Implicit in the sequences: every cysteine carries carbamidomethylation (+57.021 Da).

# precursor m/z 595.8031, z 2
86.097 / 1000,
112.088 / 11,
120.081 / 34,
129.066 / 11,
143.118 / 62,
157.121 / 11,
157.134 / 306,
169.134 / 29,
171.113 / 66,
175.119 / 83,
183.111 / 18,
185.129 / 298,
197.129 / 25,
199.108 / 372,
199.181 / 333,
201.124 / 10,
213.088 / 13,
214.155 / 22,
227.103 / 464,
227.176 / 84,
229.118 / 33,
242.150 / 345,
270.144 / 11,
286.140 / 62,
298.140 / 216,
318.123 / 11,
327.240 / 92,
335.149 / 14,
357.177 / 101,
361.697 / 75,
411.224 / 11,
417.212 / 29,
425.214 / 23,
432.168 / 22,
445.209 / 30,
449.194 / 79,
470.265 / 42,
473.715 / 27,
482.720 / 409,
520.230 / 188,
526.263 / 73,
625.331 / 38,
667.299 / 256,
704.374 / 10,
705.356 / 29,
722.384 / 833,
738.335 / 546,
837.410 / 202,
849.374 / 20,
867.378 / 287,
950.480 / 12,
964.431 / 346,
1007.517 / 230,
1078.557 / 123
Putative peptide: LLPEAFANCR
Confidence: high, 99%
Mods: only the fixed ones
Calculated monoisotopic mass: 1189.5914 Da
Error: +0.2 ppm
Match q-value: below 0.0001
Protein match: Protein translocase subunit SecA (secA, A1B592)
Residues: 65-74
Order not fixed by the main ion series: none
Matched peaks:
| m/z | ion |
|---|---|
| 86.097 | imm. L/I |
| 112.088 | imm. R-NH3 |
| 120.081 | imm. F |
| 175.119 | y1 |
| 199.108 | int PE-CO |
| 199.181 | a2 |
| 227.103 | int PE |
| 227.176 | b2 |
| 298.140 | int PEA |
| 318.123 | y2-NH3 |
| 335.149 | y2 |
| 411.224 | int LPEA |
| 432.168 | y3-NH3 |
| 445.209 | int PEAF |
| 449.194 | y3 |
| 473.715 | y8-H2O^2 |
| 482.720 | y8^2 |
| 520.230 | y4 |
| 667.299 | y5 |
| 738.335 | y6 |
| 849.374 | y7-H2O |
| 867.378 | y7 |
| 964.431 | y8 |
Probable co-eluting peptide: IAGLDPVTSYR (2+), giving b2 185.129, b3 242.150, y3 425.214, y4 526.263, y5 625.331, y6 722.384, y7 837.410, y9 1007.517, y10 1078.557

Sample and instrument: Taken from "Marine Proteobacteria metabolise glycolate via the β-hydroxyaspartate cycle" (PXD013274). This sample is of Paracoccus denitrificans PD1222 origin. Sample conditions: strain: PD1222; material: cells; time: mid-exponential phase; extract: SDS lysate, tryptic peptides (SP3). Proteolysis: trypsin. Acquisition instrument: Q Exactive.